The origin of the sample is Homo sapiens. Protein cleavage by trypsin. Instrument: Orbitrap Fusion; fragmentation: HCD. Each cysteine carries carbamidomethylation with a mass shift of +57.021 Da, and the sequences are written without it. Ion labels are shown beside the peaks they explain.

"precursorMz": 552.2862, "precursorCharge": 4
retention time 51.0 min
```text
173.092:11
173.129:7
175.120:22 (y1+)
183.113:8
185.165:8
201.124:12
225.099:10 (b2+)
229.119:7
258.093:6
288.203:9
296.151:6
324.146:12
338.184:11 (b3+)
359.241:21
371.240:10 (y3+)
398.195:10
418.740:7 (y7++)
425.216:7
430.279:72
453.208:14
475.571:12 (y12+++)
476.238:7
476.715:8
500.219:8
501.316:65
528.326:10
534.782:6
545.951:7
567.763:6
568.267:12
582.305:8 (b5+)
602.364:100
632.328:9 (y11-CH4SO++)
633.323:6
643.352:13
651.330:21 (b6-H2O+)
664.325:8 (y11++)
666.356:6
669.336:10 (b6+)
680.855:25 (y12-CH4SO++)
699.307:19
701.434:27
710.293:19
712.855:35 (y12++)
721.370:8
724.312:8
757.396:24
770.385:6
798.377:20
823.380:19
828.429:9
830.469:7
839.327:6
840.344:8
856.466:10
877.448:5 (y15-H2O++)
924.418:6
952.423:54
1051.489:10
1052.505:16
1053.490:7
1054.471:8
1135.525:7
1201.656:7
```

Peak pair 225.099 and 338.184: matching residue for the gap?
Difference 113.085, in line with leucine or isoleucine (L/I) (residue mass 113.084).

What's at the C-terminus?
Residue: arginine (R).

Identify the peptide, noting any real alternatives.
HSLPFSLPSQM(+15.99)EPRPDVPR, confident, 99%
Looks chimeric with: HWPFMVVNDAGRPK (3+), giving b2+ 324.15, y5+ 528.33, b4+ 568.27, y6+ 643.35, b5+ 699.31, y7+ 757.40, b6+ 798.38, y8+ 856.47